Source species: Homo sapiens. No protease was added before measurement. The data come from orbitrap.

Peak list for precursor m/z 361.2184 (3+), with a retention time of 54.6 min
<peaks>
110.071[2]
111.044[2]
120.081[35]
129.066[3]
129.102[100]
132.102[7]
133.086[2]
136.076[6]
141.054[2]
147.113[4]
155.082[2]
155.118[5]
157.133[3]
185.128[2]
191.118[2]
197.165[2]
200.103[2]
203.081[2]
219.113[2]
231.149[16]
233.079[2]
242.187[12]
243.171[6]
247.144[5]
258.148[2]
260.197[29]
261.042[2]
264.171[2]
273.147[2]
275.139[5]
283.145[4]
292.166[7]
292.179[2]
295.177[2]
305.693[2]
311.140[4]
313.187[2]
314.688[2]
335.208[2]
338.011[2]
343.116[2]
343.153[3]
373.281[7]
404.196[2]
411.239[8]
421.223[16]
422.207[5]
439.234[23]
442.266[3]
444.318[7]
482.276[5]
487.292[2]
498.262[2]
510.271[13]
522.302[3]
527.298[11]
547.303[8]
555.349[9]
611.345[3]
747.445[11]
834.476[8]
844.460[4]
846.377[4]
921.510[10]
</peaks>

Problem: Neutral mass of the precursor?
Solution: The m/z less the proton mass (1.00728), all multiplied by 3, is 1080.633 Da.

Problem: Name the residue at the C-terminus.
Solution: Leucine or isoleucine (L/I).

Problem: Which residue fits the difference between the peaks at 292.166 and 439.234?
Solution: The residue matching the gap of 147.068 is phenylalanine (F), residue mass 147.068.

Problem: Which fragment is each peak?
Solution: {"132.102": "y1+ +L", "260.197": "y2+ +K", "373.281": "y3+ +L", "444.318": "y4+ +A", "292.166": "b2+ +KY", "439.234": "b3+ +F", "510.271": "b4+ +A", "242.187": "y2-H2O+", "243.171": "y2-NH3+", "555.349": "y5-NH3+", "275.139": "b2-NH3+", "421.223": "b3-H2O+", "422.207": "b3-NH3+", "264.171": "a2+", "411.239": "a3+", "482.276": "a4+", "313.187": "internal-QAL", "120.081": "F immonium", "136.076": "Y immonium"}

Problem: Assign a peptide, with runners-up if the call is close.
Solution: KYFAQALKL
Probability: 99%
Competing matches: none in contention

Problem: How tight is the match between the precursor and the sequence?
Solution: From the calculated m/z, 361.2183, an error of +0.2 ppm follows.